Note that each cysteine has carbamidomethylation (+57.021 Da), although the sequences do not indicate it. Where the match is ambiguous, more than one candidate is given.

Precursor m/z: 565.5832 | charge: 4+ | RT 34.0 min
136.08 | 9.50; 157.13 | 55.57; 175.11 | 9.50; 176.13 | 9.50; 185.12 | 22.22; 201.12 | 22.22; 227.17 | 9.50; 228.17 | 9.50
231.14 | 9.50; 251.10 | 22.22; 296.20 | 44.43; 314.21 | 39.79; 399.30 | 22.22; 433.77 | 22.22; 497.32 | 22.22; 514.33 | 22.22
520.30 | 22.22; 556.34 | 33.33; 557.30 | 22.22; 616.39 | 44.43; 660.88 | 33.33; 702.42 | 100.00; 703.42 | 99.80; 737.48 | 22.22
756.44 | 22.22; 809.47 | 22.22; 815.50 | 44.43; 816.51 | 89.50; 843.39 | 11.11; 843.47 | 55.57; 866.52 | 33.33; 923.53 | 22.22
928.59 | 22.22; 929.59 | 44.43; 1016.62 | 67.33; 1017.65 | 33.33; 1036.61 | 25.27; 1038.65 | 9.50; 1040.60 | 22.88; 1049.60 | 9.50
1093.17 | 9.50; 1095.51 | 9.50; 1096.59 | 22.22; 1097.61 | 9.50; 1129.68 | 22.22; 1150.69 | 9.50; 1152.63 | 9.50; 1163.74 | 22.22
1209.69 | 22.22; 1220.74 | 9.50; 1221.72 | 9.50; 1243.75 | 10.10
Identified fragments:
756.44 → y6
843.47 → y7 +S
520.30 → y9++ +PV
1209.69 → y11 +LG
1163.74 → b11
1220.74 → b12 +G
702.42 → y13-H2O++
157.13 → a2
136.08 → immonium Y
Call: ALGIETRPVILGPVSYLYLGK
Reliability: 90%
Mods: none; Molecular formula: C107H175N25O28; Error: -0.1 ppm; Share of listed intensity explained: 22%; Cleavages seen: 5 of 20; Order not shown by the fragments: A1-I10, P13-V14, Y16-K21
Apparently also in the isolation window: ISLLSLDVLR (2+, m/z 564.85): b3 314.21, b5 514.33, y7 815.50, y8 928.59

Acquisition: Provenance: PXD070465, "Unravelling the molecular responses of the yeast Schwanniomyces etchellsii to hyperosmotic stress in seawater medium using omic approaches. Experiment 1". The sample: organism: Schwanniomyces etchellsii; strain: CECT 11406; material: yeast cells. Proteins were proteolysed with trypsin. The spectra were recorded on TripleTOF 6600+.